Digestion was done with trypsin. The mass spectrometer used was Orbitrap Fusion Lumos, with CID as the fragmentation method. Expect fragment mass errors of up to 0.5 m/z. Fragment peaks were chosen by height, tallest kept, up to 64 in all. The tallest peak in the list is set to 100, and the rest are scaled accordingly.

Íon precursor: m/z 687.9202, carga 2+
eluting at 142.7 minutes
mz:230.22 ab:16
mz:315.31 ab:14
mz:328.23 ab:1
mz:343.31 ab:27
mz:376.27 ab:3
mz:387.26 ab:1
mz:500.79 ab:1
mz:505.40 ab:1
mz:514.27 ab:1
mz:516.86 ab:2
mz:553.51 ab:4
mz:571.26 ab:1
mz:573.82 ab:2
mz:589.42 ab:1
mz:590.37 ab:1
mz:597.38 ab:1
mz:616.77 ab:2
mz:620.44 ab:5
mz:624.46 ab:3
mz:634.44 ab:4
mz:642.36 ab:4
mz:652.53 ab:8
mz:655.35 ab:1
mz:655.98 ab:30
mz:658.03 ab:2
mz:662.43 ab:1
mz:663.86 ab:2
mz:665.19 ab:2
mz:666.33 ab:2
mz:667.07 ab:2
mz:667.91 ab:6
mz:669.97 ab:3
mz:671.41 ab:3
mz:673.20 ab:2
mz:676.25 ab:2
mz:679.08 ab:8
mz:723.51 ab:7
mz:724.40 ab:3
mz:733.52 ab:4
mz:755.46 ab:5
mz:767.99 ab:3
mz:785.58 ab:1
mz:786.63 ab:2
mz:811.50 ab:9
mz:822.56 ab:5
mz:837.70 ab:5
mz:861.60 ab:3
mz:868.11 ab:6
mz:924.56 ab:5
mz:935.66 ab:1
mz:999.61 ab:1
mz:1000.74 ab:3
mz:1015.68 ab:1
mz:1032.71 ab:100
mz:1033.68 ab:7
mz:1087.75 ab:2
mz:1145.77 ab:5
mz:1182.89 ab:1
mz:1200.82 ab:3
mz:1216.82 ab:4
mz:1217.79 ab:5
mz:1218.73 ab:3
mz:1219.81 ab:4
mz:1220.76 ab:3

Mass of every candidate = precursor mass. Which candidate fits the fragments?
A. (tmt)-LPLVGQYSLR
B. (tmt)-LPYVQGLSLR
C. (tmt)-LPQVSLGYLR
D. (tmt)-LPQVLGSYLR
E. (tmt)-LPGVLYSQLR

The answer is (tmt)-LPLVGQYSLR, option A. Ion matches (b and y): 13 for A, 8 for B, 8 for C, 9 for D and 7 for E.

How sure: 99%
Interpreted peaks: 723.51 (y6), 822.56 (y7), 1032.71 (y9), 343.31 (b1), 553.51 (b3), 652.53 (b4), 837.70 (b6), 1000.74 (b7), 1087.75 (b8), 1200.82 (b9), 634.44 (b4-H2O), 315.31 (a1), 679.08 (prec-H2O^2+), 724.40 (y6 13C), 1033.68 (y9 13C)